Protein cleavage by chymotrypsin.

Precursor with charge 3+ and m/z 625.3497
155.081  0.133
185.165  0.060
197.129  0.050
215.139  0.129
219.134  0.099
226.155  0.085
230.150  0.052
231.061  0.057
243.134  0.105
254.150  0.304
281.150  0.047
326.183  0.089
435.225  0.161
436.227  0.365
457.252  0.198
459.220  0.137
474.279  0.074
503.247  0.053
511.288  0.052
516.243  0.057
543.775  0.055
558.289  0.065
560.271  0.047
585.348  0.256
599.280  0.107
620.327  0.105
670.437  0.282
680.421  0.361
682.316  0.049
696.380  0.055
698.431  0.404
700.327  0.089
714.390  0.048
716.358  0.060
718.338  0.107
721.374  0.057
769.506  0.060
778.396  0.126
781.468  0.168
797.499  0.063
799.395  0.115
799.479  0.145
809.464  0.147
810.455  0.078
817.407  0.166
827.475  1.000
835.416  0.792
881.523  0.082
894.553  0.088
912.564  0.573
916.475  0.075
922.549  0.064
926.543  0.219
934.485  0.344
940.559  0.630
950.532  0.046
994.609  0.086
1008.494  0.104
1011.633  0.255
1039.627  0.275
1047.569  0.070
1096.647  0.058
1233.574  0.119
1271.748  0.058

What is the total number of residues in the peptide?
Peptide length = 18 residues.

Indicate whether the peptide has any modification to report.
No, none.

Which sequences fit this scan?
#1 KRGDKIEIVGGTKDGTTV (secure)

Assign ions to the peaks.
int(IE-CO) at 215.14; y(2) at 219.13; int(TK) at 230.15; int(IE) at 243.13; b(4) at 457.25; b(5) at 585.35; y(6) at 620.33; a(6) at 670.44; b(6)-H2O at 680.42; b(6) at 698.43; y(7) at 721.37; y(8) at 778.40; a(7) at 799.48; b(7)-H2O at 809.46; b(7)-NH3 at 810.46; y(9)-H2O at 817.41; b(7) at 827.48; y(9) at 835.42; a(8) at 912.56; y(10)-H2O at 916.48; b(8)-H2O at 922.55; y(10) at 934.49; b(8) at 940.56; a(9) at 1011.63; b(9) at 1039.63; y(11) at 1047.57; b(10) at 1096.65

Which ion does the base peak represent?
The m/z 827.475 peak is b(7), meaning the first 7 residues (KRGDKIE), charge 1+.

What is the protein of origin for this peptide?
Elongation factor Tu, mitochondrial (tufm-1, G5ECM6), residues 280 to 297; it is shared, with other genes numbering 1.

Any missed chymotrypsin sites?
No missed sites.

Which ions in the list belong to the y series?
y2, y6, y7, y8, y9, y10 and y11.